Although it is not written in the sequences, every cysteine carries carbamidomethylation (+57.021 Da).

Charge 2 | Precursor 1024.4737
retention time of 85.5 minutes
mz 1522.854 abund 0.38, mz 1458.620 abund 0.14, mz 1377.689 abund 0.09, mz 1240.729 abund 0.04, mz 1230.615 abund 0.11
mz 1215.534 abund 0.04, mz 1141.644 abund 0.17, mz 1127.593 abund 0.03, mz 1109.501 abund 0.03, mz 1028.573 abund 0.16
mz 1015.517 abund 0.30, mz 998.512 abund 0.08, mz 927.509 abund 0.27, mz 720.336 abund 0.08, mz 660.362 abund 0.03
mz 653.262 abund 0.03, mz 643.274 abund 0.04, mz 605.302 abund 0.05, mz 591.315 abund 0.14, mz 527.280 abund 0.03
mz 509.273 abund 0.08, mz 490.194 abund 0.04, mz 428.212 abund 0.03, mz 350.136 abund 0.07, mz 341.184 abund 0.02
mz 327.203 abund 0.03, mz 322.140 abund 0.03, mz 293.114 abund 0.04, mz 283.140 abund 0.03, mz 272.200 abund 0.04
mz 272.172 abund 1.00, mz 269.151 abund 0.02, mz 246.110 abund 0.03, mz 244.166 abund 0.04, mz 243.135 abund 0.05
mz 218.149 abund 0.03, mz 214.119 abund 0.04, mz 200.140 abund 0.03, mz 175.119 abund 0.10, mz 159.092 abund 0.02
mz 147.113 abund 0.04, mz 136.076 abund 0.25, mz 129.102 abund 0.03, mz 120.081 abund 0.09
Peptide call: SAYEGYFSQPVVDAFDPR
Match probability: 0.90
Mods: none
Elemental formula: C94H130N22O30
Mass error: +0.3 ppm
Bond coverage: 8 of 17
From protein: type I protein arginine methyltransferase (LOC101245653, A0A3Q7HGT1)
Species: Solanum lycopersicum
Precursor neutral mass: 2046.933 Da
Order not shown by the fragments: S1-Y3, E4-Y6, S8-Q9, P10-V12, A14-D16
Annotation: 272.172 = y2; 1015.517 = y9; 136.076 = Y immonium; 1230.615 = y11; 175.119 = y1; 1377.689 = y12; 120.081 = F immonium; 720.336 = y6; 998.512 = y9-NH3; 350.136 = YEG internal; 605.302 = y5; 293.114 = YE internal; 490.194 = b5-H2O; 653.262 = b6-H2O; 322.140 = b3

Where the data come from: In terms of species, the sample is from Solanum lycopersicum. The protease used was trypsin. Spectrometer: Q Exactive.